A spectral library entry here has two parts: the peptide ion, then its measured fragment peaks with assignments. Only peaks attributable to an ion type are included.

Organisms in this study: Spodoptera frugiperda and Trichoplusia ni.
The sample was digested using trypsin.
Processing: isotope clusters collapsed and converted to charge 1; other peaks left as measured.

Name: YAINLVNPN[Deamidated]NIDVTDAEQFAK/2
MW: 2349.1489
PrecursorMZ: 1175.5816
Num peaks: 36
120.081 15 immonium F
129.103 23 y1-H2O
136.076 40 immonium Y
147.113 24 y1
200.139 38 y2-H2O
201.123 24 y2-NH3
207.114 20 a2
218.151 14 y2
228.134 81 int. IN
235.108 56 b2
299.172 39 int. AIN
327.132 16 int. NPN[Deamidated]
327.203 39 int. NLV
329.148 9 int. AEQ
341.218 29 int. INL
348.193 25 b3
365.219 19 y3
412.256 14 int. AINL
445.208 23 b4-NH3
462.235 67 b4
493.276 14 y4
547.326 16 a5
555.242 20 int. PN[Deamidated]NID
558.293 9 b5-NH3
575.320 28 b5
622.318 16 y5
693.357 43 y6
808.381 16 y7
909.434 45 y8
1008.502 28 y9
1123.526 47 y10
1236.610 11 y11
1350.664 16 y12
1465.668 9 y13
1562.733 100 y14
1676.770 22 y15
Probability correct: 0.90
Other possibilities: YAINLVNPNN[Deamidated]IDVTDAEQFAK, 0.05

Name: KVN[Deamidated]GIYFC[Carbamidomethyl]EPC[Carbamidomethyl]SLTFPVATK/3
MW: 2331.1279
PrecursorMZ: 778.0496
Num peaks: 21
120.081 100 immonium F
129.102 53 y1-H2O
130.086 17 y1-NH3
133.043 25 immonium C(cam)
136.075 62 immonium Y
147.113 33 y1
248.160 18 y2
249.160 18 y5-H2O++
319.197 30 y3
325.187 16 b3-H2O
343.197 22 b3
515.319 76 y5
559.253 24 int. PC[Carbamidomethyl]SLT
662.388 23 y6
676.366 19 b6
763.434 28 y7
823.432 17 b7
963.550 22 y9
1112.504 16 b9
1123.587 12 y10
1220.632 37 y11
Probability correct: 0.95

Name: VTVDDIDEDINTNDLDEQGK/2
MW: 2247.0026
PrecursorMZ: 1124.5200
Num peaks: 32
129.102 40 y1-H2O
130.086 21 y1-NH3
147.113 35 y1
186.124 24 y2-H2O
187.108 88 y2-NH3
200.140 35 int. IN-CO
204.134 67 y2
215.102 16 int. VD
228.134 37 int. IN
230.077 78 int. ND
314.182 28 y3-H2O
315.166 59 y3-NH3
332.192 47 y3
343.160 58 int. DIN
397.209 24 b4-H2O
443.223 59 y4-H2O
461.235 73 y4
512.236 43 b5-H2O
559.236 18 y5-NH3
576.262 90 y5
689.347 70 y6
804.372 50 y7
901.391 16 y8-NH3
918.414 54 y8
1001.444 20 y9-H2O
1019.465 61 y9
1116.481 35 y10-NH3
1133.507 100 y10
1246.594 45 y11
1361.621 34 y12
1472.637 20 y13-H2O
1490.668 44 y13
Probability correct: 0.90

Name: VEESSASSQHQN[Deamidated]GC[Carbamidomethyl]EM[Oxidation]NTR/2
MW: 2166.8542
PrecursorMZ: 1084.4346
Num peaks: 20
175.119 11 y1
201.123 12 a2
229.118 40 b2
276.169 8 y2
358.165 10 b3
537.249 10 y4
600.247 10 y10-CH4SO++
632.247 9 y10++
819.339 100 y7-CH4SO
883.339 60 y7
934.366 65 y8-CH4SO
998.376 45 y8
1042.433 22 b10
1062.426 38 y9-CH4SO
1170.496 17 b11
1263.485 14 y10
1285.528 13 b12
1501.606 14 y13-CH4SO
1565.593 11 y13
2167.856 78 prec
Probability correct: 0.99